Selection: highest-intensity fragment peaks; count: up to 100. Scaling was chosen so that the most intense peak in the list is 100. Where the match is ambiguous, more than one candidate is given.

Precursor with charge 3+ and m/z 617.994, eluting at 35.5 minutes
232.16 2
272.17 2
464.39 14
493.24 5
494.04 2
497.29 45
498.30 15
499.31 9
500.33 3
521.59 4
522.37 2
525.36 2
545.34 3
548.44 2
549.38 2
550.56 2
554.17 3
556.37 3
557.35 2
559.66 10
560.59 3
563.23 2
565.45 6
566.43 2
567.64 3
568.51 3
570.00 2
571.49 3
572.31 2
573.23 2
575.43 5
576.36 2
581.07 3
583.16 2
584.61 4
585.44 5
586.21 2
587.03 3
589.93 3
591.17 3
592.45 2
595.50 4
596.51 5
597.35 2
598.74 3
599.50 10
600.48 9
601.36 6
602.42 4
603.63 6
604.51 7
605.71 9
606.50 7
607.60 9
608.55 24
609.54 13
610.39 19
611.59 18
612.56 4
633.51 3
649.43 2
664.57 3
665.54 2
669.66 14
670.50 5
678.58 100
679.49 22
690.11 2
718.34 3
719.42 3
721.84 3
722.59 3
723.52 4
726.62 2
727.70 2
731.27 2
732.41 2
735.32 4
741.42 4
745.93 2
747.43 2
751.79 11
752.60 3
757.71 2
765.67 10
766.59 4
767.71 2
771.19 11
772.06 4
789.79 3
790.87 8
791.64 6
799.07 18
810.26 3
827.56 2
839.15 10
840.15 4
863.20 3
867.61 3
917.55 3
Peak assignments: 272.17 y2, 497.29 y4, 498.30 y4 isotope, 610.39 y5, 678.58 b13++, 723.52 y6
Proposed peptides:
1. QRQEVGSEAGSLLPQPR (99%)
Calculated monoisotopic mass: 1850.9599 Da
Share of listed intensity explained: 28%
Bond coverage: 4 of 16
Organism: Homo sapiens
Neutral mass: 1850.960 Da
Order taken from the database: Q1-S11, P14-Q15, P16-R17

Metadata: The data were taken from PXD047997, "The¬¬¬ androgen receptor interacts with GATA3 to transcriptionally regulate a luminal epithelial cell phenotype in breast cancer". Taxonomy: Homo sapiens. Recorded for this sample: material: breast cancer cell line chromatin; extract: chromatin immunoprecipitation (RIME). The digesting enzyme was trypsin. The spectra come from LTQ Orbitrap Velos, and fragmentation was by CID. Low-resolution MS/MS; allow 0.5 m/z on fragment masses.